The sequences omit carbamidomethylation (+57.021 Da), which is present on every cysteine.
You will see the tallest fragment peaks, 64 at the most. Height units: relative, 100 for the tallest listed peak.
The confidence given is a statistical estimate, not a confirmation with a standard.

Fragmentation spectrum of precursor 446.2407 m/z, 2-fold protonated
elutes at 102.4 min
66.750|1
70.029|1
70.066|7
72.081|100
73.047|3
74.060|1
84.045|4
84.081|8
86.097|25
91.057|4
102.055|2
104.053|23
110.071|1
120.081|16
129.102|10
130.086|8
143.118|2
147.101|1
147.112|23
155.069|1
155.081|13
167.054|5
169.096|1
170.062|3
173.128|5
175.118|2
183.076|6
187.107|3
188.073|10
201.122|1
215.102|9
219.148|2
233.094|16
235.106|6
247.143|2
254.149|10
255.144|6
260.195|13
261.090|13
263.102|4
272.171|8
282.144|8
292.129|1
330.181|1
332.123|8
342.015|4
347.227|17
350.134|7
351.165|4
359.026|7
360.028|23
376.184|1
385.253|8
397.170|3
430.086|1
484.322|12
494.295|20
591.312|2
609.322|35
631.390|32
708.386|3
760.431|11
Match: MEFVLPR
Confidence: 99%
Modified residues: none; Calculated monoisotopic mass: 890.4684 Da; Mass error: -1.8 ppm; Bonds covered: 6 of 6; Residues the ladder does not order: none
Labelled peaks: 72.08: imm V, 631.39: y5, 86.10: imm L/I, 104.05: imm M, 233.09: a2, 120.08: imm F, 261.09: b2, 484.32: y4, 760.43: y6, 385.25: y3, 272.17: y2, 70.07: imm P, 255.14: y2-NH3, 84.05: imm E-H2O, 175.12: y1, 219.15: internal FV-CO, 102.06: imm E, 247.14: internal FV, 376.18: internal EFV

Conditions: Protease used: trypsin. Mass spectrometer: Q Exactive Plus.